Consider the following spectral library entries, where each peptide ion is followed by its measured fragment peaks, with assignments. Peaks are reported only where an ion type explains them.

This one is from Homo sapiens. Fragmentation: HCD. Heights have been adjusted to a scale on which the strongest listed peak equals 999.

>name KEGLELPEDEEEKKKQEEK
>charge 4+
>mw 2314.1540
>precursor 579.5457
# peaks
m/z 789.472 I 106 <y6>;
m/z 774.898 I 311 <y12^2+>;
m/z 765.892 I 145 <y12-18^2+>;
m/z 710.371 I 430 <y11^2+>;
m/z 701.860 I 148 <y11-17^2+>;
m/z 670.394 I 486 <b6>;
m/z 661.367 I 138 <y5>;
m/z 652.853 I 153 <y10^2+>;
m/z 600.224 I 84 <internal-PEDEE>;
m/z 588.328 I 96 <y9^2+>;
m/z 562.269 I 80 <b10-17^2+>;
m/z 557.303 I 999 <b5>;
m/z 549.278 I 692 <y13^3+>;
m/z 539.284 I 156 <b5-18>;
m/z 533.265 I 109 <y4>;
m/z 529.307 I 166 <a5>;
m/z 523.803 I 83 <y8^2+>;
m/z 515.292 I 92 <y8-17^2+>;
m/z 471.180 I 84 <internal-PEDE>;
m/z 429.203 I 96 <internal-EGLE>;
m/z 428.249 I 235 <b4>;
m/z 276.155 I 209 <y2>;
m/z 258.145 I 261 <b2>;
m/z 240.134 I 158 <b2-18>;
m/z 147.113 I 269 <y1>;
m/z 130.086 I 116 <y1-17>;
m/z 129.102 I 473 <y1-18>
Assignment confidence: near certain